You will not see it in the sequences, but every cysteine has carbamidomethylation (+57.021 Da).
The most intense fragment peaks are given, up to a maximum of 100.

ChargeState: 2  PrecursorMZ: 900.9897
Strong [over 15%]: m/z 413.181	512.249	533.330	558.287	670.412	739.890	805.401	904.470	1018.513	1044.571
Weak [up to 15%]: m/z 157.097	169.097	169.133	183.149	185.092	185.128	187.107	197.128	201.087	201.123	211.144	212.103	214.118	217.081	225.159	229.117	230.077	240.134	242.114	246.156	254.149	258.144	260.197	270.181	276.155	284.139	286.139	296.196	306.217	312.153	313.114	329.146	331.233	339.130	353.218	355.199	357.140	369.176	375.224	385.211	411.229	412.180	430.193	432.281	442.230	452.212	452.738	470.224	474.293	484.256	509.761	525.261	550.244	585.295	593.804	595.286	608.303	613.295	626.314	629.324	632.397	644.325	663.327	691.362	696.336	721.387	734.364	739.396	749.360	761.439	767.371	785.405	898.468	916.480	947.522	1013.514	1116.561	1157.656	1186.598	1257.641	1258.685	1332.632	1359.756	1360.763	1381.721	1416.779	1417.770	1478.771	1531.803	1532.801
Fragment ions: 260.20 = y2, 331.23 = y3, 432.28 = y4, 533.33 = y5, 632.40 = y6, 761.44 = y7, 947.52 = y8, 1044.57 = y9, 1157.66 = y10, 1359.76 = y12, 1416.78 = y13, 1531.80 = y14, 157.10 = b2, 270.18 = b3, 385.21 = b4, 442.23 = b5, 644.33 = b7, 525.26 = b6-H2O, 626.31 = b7-H2O, 739.40 = b8-H2O, 286.14 = internal IDG, 413.18 = internal PWE, 512.25 = internal PWEV, 613.30 = internal PWEVT, 1360.76 = y12 isotope, 1417.77 = y13 isotope, 1532.80 = y14 isotope
Top candidate: GVIDGTTIPWEVTTALK
Assignment confidence: near certain, 99%
Mods: none; Explained intensity: 32%; Bond coverage: 13 of 16; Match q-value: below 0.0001; From protein: TRAP dicarboxylate transporter, DctP subunit (SPO3693, Q5LM71); Protein positions: 222-238; Protein's organism: Ruegeria pomeroyi; Measured neutral mass: 1799.965 Da

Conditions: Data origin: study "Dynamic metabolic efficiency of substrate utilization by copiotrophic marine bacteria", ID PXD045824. Species in the dataset: Alteromonas macleodii and Ruegeria pomeroyi DSS-3. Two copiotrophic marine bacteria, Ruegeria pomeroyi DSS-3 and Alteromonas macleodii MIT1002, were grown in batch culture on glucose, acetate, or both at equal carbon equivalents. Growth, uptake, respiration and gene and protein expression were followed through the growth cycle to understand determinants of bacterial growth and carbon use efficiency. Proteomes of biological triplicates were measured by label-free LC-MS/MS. Experimental condition: strain: DSS-3; material: cells; medium: glucose + acetate. Digestion was done with trypsin. Instrument = Orbitrap Fusion.